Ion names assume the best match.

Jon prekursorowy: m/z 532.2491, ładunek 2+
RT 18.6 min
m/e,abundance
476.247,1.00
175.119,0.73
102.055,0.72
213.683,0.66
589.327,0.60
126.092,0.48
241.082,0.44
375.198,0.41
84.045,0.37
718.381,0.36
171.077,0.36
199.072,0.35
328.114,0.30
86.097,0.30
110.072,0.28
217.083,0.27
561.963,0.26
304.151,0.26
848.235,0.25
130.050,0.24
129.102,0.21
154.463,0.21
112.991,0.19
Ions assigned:
  476.25 y4
  175.12 y1
  102.06 a1
  589.33 y5
  375.20 y3
  84.05 immonium E-H2O
  718.38 y6
  199.07 b2-H2O
  328.11 b3-H2O
  86.10 immonium L/I
  217.08 b2
Sequence: ESEELTAER, probability 99%
Modified residues: none
Chemical formula: C42H70N12O20
Mass error: +0.7 ppm
Share of listed intensity explained: 58%
Cleavage: one end was not made by the enzyme

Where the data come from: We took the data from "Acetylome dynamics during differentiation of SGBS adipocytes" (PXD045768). Source organism: Homo sapiens. Cleaved with trypsin. Recorded on Q Exactive HF.